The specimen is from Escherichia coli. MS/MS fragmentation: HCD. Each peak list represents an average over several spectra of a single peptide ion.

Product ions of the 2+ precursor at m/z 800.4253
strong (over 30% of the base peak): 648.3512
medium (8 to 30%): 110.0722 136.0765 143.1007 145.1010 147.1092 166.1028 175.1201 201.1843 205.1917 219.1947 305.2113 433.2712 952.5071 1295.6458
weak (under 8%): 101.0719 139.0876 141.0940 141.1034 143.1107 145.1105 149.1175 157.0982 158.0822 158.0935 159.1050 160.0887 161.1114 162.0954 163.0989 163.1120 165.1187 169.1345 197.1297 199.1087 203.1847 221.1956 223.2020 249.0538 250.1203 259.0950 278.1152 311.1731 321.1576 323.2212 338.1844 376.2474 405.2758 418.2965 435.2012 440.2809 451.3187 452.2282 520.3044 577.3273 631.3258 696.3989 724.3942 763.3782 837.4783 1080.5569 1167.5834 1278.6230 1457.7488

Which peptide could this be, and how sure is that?
1. (+304.21)-QSGFLDPVNYR | 0.99

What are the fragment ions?
101.0719 imm. Q | 136.0765 imm. Y | 158.0935 y1-NH3+ | 169.1345 int. PV-CO | 175.1201 y1+ | 197.1297 int. PV | 250.1203 int. NY-CO | 278.1152 int. NY | 305.2113 intact tag | 311.1731 int. PVN | 321.1576 y2-NH3+ | 338.1844 y2+ | 405.2758 a1+ | 433.2712 b1+ | 435.2012 y3-NH3+ | 452.2282 y3+ | 520.3044 b2+ | 577.3273 b3+ | 631.3258 y5-NH3+ | 648.3512 y5+ | 696.3989 a4+ | 724.3942 b4+ | 763.3782 y6+ | 837.4783 b5+ | 952.5071 b6+ | 1080.5569 y9+ | 1167.5834 y10+

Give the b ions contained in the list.
b1, b2, b3, b4, b5 and b6.